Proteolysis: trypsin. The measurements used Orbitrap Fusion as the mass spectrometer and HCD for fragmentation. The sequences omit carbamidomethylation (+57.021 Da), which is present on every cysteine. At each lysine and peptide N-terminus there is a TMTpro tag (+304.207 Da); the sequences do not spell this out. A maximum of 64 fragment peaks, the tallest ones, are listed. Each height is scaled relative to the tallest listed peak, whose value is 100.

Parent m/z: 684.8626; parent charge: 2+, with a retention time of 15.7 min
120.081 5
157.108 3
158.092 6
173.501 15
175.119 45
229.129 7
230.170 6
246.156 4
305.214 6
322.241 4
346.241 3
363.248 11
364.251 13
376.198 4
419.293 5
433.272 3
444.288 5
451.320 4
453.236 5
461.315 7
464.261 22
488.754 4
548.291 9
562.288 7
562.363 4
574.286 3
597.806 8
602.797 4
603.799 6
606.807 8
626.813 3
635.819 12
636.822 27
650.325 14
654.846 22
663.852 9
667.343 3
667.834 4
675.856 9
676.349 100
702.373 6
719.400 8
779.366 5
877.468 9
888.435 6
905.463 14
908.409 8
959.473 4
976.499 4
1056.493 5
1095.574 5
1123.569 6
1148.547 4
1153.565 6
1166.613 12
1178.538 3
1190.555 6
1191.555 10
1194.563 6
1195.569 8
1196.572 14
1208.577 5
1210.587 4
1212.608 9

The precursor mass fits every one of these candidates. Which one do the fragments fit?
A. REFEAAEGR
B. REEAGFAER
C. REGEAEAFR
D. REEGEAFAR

Answer: D (REEGEAFAR).

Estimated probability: 0.99
Identified fragments: immonium F (120.081), y1-H2O (157.108), y1-NH3 (158.092), y1 (175.119), y2-NH3 (229.129), y2 (246.156), intact tag (305.214), y3-NH3 (376.198), b5^2 (453.236), b1 (461.315), y4 (464.261), b6^2 (488.754), b7^2 (562.288), a2 (562.363), b8^2 (597.806), y6 (650.325), p-H2O^2 (675.856), p-NH3^2 (676.349), b3-NH3 (702.373), b3 (719.400), y7 (779.366), a5 (877.468), b5-NH3 (888.435), b5 (905.463), y8 (908.409), b6-NH3 (959.473), b6 (976.499), a7 (1095.574), b7 (1123.569)